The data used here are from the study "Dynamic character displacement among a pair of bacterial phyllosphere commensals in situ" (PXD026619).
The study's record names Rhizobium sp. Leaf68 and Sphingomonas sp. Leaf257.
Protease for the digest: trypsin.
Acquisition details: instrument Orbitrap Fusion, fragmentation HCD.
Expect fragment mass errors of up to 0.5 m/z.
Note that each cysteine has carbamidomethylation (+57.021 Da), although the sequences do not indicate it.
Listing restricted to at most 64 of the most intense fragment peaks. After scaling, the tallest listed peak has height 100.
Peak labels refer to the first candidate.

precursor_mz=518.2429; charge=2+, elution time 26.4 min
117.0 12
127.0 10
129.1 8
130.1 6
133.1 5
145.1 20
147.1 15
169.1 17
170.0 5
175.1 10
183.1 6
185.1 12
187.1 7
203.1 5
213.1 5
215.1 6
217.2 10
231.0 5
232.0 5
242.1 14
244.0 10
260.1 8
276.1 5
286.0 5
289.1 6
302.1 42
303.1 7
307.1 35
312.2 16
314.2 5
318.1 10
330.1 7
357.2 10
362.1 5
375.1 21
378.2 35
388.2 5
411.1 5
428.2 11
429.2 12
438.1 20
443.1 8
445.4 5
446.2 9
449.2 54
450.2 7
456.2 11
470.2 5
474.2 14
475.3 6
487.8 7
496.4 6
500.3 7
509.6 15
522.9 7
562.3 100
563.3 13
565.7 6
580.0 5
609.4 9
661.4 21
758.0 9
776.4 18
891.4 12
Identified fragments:
147.1  y(1)
307.1  y(2)
378.2  y(3)
449.2  y(4)
562.3  y(5)
661.4  y(6)
776.4  y(7)
891.4  y(8)
145.1  b(2)
260.1  b(3)
375.1  b(4)
474.2  b(5)
129.1  y(1)-H2O
289.1  y(2)-H2O
127.0  b(2)-H2O
242.1  b(3)-H2O
357.2  b(4)-H2O
456.2  b(5)-H2O
117.0  a(2)
446.2  y(8)^2+ or a(5)
509.6  parent-H2O^2+
450.2  y(4) iso1
475.3  b(5) iso1
563.3  y(5) iso1
Peptide candidates:
- GSDDVLAACK, probability 0.99
PTMs: only the fixed ones | Monoisotopic mass: 1034.4703 Da | Intensity explained: 58% | Cleavages seen: 8 of 9 | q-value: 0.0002